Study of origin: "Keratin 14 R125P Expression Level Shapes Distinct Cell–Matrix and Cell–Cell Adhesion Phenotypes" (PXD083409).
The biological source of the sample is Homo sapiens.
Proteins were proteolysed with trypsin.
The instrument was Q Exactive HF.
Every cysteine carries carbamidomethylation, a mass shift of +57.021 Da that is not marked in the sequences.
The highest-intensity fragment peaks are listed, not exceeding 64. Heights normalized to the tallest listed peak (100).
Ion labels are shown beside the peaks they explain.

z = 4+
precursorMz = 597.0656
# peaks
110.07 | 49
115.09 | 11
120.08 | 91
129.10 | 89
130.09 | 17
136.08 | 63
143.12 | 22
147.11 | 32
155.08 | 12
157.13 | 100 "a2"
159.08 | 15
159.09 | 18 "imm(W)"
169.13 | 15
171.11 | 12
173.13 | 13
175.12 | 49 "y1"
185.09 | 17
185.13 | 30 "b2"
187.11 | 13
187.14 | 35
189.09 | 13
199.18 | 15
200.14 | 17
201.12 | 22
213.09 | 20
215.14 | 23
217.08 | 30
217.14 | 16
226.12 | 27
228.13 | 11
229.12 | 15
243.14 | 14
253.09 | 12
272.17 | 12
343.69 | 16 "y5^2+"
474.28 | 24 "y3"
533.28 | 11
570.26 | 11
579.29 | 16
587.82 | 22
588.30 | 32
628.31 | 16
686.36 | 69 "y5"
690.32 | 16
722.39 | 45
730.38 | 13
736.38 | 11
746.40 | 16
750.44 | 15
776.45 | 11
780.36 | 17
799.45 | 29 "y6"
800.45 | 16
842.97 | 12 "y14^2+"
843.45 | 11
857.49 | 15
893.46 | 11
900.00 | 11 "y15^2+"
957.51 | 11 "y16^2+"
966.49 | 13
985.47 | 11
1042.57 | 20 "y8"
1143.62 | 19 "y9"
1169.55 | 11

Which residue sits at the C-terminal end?
Arginine, written R.

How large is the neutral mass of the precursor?
Applying (m/z − 1.00728) × 4 yields 2384.233 Da.

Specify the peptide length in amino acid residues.
21 residues.

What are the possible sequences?
1. ALTDADNSVNKLTN[Deamidated]KLPDLWR | 95%

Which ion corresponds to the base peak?
For m/z 157.13, the assignment is a2: the first 2 residues (AL), charge 1+, minus CO.